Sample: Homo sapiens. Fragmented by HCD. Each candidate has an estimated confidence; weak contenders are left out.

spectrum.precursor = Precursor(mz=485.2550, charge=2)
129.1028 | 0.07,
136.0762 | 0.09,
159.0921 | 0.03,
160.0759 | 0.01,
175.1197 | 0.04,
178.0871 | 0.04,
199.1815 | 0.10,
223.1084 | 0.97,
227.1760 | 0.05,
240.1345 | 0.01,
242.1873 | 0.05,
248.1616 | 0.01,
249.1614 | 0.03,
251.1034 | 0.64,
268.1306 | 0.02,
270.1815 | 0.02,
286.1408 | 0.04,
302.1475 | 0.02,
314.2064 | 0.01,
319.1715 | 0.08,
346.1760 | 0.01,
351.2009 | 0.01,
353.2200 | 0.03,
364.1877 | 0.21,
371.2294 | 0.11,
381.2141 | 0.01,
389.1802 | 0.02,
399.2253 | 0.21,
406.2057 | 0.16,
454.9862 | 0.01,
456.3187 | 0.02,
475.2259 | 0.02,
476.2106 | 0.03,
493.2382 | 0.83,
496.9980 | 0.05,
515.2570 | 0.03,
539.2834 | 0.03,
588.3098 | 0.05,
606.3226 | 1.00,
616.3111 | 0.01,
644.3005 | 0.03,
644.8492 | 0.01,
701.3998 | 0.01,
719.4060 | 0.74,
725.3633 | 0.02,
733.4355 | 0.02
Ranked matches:
* SYILSSGSR, very strong
Modified residues: none | Elemental formula: C41H68N12O15 | Precursor error: +2.8 ppm | Protein match: Cell division cycle protein 20 homolog (CDC20, Q12834) | Protein's organism: Homo sapiens
What each peak is:
- y1, 175.1197
- y3, 319.1715
- y4, 406.2057
- y5, 493.2382
- y6, 606.3226
- y7, 719.4060
- b2, 251.1034
- b3, 364.1877
- y3-NH3, 302.1475
- y4-NH3, 389.1802
- y5-H2O, 475.2259
- y5-NH3, 476.2106
- y6-H2O, 588.3098
- y7-H2O, 701.3998
- y7-H2O 2+, 351.2009
- b3-H2O, 346.1760
- a2, 223.1084
- int(IL-CO), 199.1815
- int(IL), 227.1760
- int(ILS), 314.2064
- immonium Y, 136.0762